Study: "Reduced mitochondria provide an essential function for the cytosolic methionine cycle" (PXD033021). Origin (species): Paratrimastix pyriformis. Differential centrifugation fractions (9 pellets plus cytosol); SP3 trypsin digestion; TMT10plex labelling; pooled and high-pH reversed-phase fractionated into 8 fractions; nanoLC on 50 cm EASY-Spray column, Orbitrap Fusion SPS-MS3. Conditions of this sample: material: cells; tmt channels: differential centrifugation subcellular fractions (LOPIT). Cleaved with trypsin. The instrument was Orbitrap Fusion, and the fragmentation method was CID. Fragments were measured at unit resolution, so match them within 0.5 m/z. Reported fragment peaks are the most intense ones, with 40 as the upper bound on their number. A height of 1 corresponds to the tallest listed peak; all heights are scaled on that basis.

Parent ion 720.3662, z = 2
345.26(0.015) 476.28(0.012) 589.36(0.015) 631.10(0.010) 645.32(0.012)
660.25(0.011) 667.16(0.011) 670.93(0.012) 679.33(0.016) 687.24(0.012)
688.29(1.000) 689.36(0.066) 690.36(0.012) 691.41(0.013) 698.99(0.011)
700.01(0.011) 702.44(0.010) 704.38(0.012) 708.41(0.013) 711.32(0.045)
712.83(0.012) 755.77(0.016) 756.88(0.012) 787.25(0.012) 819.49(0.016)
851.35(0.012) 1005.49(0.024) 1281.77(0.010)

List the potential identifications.
[+229.1629]-DMIVMGEM[+15.9949]IR, 0.99

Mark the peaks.
688.29: b4+, 819.49: b5+, 1005.49: b7+, 711.32: p-H2O++, 689.36: b4+ iso1

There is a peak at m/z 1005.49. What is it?
m/z 1005.49 represents b7+, namely the first 7 residues (DMIVMGE), charge 1+.

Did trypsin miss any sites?
It has none.

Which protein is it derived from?
L-type lectin-like domain-containing protein (PAPYR_3401, A0ABQ8URN2), residues 349 to 358.